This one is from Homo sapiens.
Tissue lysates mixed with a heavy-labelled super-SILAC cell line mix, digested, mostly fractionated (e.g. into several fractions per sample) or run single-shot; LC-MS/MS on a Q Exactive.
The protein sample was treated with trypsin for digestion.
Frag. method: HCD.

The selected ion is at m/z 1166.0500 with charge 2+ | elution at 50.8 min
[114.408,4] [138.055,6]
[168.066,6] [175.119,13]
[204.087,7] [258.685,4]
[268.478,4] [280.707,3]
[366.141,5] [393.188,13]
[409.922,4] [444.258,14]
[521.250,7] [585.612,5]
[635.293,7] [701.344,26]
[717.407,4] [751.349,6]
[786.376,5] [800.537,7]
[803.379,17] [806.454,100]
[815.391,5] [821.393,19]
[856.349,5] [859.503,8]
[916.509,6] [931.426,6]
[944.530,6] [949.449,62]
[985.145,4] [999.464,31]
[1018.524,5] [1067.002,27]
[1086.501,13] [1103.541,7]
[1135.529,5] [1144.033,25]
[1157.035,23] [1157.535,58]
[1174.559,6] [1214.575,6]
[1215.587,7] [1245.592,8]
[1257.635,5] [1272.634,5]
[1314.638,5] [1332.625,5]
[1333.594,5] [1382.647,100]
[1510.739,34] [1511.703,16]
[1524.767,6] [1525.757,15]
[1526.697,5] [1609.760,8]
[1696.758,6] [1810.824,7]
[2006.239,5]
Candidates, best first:
- TPGHQNSVQPGAASPSNPC[Carbamidomethyl]PATR (0.99)
Calculated monoisotopic mass: 2330.0822 Da; Precursor mass error: +1.4 ppm; Intensity explained: 58%; Protein: Tensin-4 (TNS4, Q8IZW8); Location: 391-413; Protein's organism: Homo sapiens; Precursor neutral mass: 2330.085 Da
Peak assignments: 175.119 -> y1; 393.188 -> b4; 444.258 -> y4; 521.250 -> b5; 635.293 -> b6; 701.344 -> y6; 803.379 -> b8-H2O; 815.391 -> y7; 821.393 -> b8; 931.426 -> b9-H2O; 949.449 -> b9; 999.464 -> y9; 1067.002 -> y21^2+; 1086.501 -> y10; 1103.541 -> b11; 1157.035 -> prec-H2O^2+; 1157.535 -> y11; 1174.559 -> b12; 1245.592 -> b13; 1314.638 -> b14-H2O; 1332.625 -> b14; 1382.647 -> y14; 1609.760 -> y16; 1810.824 -> y18